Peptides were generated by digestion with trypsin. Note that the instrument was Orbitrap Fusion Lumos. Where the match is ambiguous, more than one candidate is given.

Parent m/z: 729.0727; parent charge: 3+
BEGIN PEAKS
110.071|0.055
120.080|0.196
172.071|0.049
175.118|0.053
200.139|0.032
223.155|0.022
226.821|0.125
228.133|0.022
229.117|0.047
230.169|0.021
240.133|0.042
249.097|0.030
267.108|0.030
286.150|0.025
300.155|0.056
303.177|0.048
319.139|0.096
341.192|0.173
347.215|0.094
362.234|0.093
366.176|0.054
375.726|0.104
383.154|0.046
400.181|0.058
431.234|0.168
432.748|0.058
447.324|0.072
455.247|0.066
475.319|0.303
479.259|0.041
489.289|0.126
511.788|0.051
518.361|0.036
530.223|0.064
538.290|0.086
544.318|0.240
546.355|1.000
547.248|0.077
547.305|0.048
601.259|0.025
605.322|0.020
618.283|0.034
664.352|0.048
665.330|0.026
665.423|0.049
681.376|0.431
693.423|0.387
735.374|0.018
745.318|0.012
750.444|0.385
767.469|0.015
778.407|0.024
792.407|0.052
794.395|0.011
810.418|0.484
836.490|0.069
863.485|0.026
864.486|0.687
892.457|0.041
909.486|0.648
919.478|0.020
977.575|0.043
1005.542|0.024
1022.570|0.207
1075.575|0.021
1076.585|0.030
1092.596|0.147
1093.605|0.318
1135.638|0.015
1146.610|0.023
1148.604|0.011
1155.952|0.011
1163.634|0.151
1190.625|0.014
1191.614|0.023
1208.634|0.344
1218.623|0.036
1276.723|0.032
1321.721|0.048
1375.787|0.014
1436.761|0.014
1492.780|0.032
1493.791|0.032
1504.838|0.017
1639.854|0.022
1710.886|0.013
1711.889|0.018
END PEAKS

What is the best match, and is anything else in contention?
[TMTpro]-GIAFGNIDAIVEHIQQR
ID confidence: 99%
Alternatives: nothing close

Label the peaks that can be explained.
{"110.071": "imm(H)", "120.080": "imm(F)", "172.071": "internal GN", "175.118": "y1", "200.139": "internal NI-CO", "228.133": "internal NI", "229.117": "internal ID", "249.097": "internal EH-H2O", "267.108": "internal EH", "286.150": "y2-NH3", "300.155": "internal IDA", "303.177": "y2", "319.139": "internal FGN", "341.192": "y5(2+)", "362.234": "b1", "366.176": "internal VEH", "400.181": "internal GNID", "431.234": "y3", "447.324": "a2", "455.247": "y7(2+)", "475.319": "b2", "479.259": "internal IVEH", "511.788": "y8(2+)", "518.361": "a3", "544.318": "y4", "546.355": "b3", "547.305": "y9(2+)", "664.352": "y5-NH3", "681.376": "y5", "693.423": "b4", "750.444": "b5", "792.407": "y6-H2O", "810.418": "y6", "836.490": "a6", "864.486": "b6", "892.457": "y7-NH3", "909.486": "y7", "977.575": "b7", "1005.542": "y8-NH3", "1022.570": "y8", "1075.575": "b8-NH3", "1076.585": "y9-NH3", "1092.596": "b8", "1093.605": "y9", "1135.638": "a9", "1146.610": "b9-NH3", "1163.634": "b9", "1190.625": "y10-H2O", "1191.614": "y10-NH3", "1208.634": "y10", "1276.723": "b10", "1321.721": "y11", "1375.787": "b11", "1492.780": "y13", "1493.791": "y13+i", "1504.838": "b12", "1639.854": "y14", "1710.886": "y15", "1711.889": "y15+i"}

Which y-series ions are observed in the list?
y1, y2, y3, y4, y5, y6, y7, y8, y9, y10, y11, y13, y14 and y15.

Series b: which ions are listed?
b1, b2, b3, b4, b5, b6, b7, b8, b9, b10, b11 and b12.

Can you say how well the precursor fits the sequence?
The calculated m/z comes out at 729.0731, for an error of -0.6 ppm.